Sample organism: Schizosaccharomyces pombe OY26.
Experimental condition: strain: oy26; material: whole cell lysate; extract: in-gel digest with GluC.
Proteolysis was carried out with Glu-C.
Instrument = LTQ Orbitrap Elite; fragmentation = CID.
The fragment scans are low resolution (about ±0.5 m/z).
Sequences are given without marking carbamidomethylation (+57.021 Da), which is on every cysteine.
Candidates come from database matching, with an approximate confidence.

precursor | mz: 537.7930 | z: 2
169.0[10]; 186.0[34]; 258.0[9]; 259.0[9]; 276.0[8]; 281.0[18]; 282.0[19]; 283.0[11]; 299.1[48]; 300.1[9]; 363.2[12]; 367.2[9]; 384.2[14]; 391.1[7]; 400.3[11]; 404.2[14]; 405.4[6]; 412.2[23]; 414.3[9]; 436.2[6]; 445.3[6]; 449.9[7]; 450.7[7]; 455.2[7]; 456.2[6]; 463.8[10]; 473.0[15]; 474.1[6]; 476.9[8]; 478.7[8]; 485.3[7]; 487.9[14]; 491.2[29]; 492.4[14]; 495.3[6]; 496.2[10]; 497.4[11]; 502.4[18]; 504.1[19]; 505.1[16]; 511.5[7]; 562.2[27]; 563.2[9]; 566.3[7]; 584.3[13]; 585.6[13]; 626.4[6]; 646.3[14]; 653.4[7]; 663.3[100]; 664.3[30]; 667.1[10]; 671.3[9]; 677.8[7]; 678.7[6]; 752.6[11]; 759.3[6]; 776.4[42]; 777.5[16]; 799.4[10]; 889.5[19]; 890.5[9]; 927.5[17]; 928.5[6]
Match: GQLITASKQE
Confidence: 99%
Competing matches: none close
PTMs: none; Precursor mass error: -0.2 ppm; Explained intensity: 63%; Bond coverage: 8 of 9; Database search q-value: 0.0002; Residues whose order the peaks leave open: G1-Q2
Annotated peaks: 663.3 = y6, 299.1 = b3, 776.4 = y7, 186.0 = b2, 664.3 = y6 iso1, 491.2 = y4, 562.2 = y5, 412.2 = b4, 889.5 = y8, 927.5 = b9, 777.5 = y7 iso1, 384.2 = a4, 646.3 = y6-NH3, 404.2 = y3, 584.3 = b6, 799.4 = b8, 169.0 = b2-NH3, 496.2 = b5-NH3, 259.0 = y2-NH3, 671.3 = b7, 563.2 = y5 iso1, 258.0 = y2-H2O, 890.5 = y8 iso1, 276.0 = y2, 485.3 = a5, 566.3 = b6-H2O, 653.4 = b7-H2O, 495.3 = b5-H2O, 759.3 = y7-NH3, 928.5 = b9 iso1, 445.3 = y8++, 436.2 = y8-H2O++